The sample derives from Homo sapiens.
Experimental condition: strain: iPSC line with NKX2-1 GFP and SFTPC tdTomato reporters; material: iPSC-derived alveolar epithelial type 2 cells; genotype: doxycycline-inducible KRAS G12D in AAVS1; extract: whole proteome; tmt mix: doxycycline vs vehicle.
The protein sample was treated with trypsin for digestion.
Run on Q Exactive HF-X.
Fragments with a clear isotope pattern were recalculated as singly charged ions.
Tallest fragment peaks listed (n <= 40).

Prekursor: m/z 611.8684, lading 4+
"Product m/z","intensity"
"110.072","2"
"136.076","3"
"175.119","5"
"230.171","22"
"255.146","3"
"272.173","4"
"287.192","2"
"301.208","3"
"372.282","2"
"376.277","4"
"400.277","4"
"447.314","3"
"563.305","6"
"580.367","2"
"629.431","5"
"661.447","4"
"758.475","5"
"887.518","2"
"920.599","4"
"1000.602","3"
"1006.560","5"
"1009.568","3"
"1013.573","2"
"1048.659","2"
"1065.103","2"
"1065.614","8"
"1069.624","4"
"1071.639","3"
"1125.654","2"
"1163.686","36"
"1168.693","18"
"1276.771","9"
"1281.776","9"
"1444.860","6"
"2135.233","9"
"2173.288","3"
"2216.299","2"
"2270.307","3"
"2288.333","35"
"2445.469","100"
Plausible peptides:
1. [+229.1629]-GIYK[+229.1629]QDLPALEEK[+229.1629]PR (prob. 99%)
Mods: a TMT 6/10/11-plex tag on the N-terminus, a TMT 6/10/11-plex tag on K4 and a TMT 6/10/11-plex tag on K13
Chemical formula: C103[13C]12H189N24[15N]3O30
Matched intensity: 43%
Cleavages seen: 13 of 14
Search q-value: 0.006
Protein: Heat shock 70 kDa protein 4 (HSPA4, P34932)
Taxon: Homo sapiens
Neutral mass: 2443.444 Da
Order taken from the database: Y3-K4
Annotation:
* 175.119 = y1
* 272.173 = y2
* 629.431 = y3
* 758.475 = y4
* 887.518 = y5
* 1000.602 = y6
* 1071.639 = y7
* 1168.693 = y8
* 1281.776 = y9
* 287.192 = b1
* 400.277 = b2
* 920.599 = b4
* 1048.659 = b5
* 1163.686 = b6
* 1276.771 = b7
* 1444.860 = b9
* 2173.288 = b13
* 255.146 = y2-NH3
* 372.282 = a2
* 136.076 = Y immonium
* 230.171 = whole tag